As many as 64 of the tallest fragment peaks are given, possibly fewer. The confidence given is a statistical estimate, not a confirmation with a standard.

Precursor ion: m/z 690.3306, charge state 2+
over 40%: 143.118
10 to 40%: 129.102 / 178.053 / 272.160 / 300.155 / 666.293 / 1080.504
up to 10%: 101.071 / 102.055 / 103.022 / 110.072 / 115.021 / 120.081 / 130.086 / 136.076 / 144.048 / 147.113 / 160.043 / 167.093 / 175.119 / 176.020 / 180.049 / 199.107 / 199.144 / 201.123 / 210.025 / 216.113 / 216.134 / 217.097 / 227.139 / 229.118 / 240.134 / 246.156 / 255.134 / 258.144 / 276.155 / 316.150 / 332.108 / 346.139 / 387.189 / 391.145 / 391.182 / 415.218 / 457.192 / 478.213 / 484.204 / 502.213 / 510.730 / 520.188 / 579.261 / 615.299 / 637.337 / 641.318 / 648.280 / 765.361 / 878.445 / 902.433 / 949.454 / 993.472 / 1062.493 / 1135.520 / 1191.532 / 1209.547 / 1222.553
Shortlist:
* [Carbamidomethyl]-IESDLVSTSDEK	favoured
Fragment assignments: 102.055 imm. E | 129.102 y1-H2O | 130.086 y1-NH3 | 143.118 a1 | 147.113 y1 | 201.123 int(DL-CO) | 229.118 int(DL) | 258.144 y2-H2O | 272.160 a2 | 276.155 y2 | 300.155 b2 | 316.150 int(SDL) | 332.108 int(ESD) | 387.189 b3 | 391.145 int(STSD) | 391.182 y3 | 415.218 int(SDLV) | 478.213 y4 | 484.204 b4-H2O | 502.213 b4 | 579.261 y5 | 615.299 b5 | 648.280 y6-H2O | 666.293 y6 | 765.361 y7 | 878.445 y8 | 993.472 y9 | 1062.493 y10-H2O | 1080.504 y10 | 1191.532 y11-H2O | 1209.547 y11

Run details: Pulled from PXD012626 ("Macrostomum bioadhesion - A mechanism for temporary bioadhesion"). Taxonomy: Macrostomum lignano. Recorded for this sample: strain: DV1; material: adhesive footprints. The protein sample was treated with trypsin for digestion. The measurements used Q Exactive as the mass spectrometer and HCD for fragmentation.